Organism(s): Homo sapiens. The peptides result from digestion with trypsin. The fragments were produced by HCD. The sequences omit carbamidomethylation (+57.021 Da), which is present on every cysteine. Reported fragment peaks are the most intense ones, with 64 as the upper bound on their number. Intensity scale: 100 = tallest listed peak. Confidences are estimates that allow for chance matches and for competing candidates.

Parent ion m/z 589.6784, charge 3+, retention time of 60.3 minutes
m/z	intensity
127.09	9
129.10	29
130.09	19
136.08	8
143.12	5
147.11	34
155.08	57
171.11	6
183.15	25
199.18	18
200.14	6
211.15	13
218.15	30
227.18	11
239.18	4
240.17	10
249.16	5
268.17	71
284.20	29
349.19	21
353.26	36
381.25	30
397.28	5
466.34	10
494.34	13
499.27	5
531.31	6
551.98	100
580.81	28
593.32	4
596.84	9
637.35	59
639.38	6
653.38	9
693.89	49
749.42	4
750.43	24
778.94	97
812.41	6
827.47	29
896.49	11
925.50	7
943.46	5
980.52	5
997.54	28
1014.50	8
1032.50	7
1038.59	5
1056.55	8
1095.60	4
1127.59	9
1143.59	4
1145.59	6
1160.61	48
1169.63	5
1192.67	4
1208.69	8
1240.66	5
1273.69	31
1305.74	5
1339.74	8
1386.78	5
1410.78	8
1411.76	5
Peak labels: 551.98 is y14^3+, 778.94 is y13^2+, 268.17 is b3, 637.35 is y10^2+, 155.08 is int. PG, 693.89 is y11^2+, 1160.61 is y9, 353.26 is a4, 147.11 is y1, 1273.69 is y10, 381.25 is b4, 218.15 is y2, 827.47 is y14^2+, 129.10 is y1-18, 284.20 is int. GLI, 580.81 is y9^2+, 997.54 is y8, 183.15 is a2, 750.43 is y12^2+, 349.19 is y3, 130.09 is y1-17, 199.18 is int. LI-28, 211.15 is b2, 494.34 is b5, 227.18 is int. LI, 896.49 is y7, 466.34 is a5, 240.17 is a3, 127.09 is int. PG-28, 653.38 is b11^2+, 136.08 is immonium Y, 200.14 is y2-18, 171.11 is int. GL, 1305.74 is b11, 1386.78 is y11, 397.28 is int. GLIL, 143.12 is int. GL-28, 499.27 is y8^2+, 1143.59 is y9-17, 749.42 is y6, 593.32 is y5
Top hit: LPGLILYTFRMIMAK - 0.99
Modified residues: none
Mass error: +8.3 ppm
Bonds covered: 14 of 14
Stretches of unproven order: none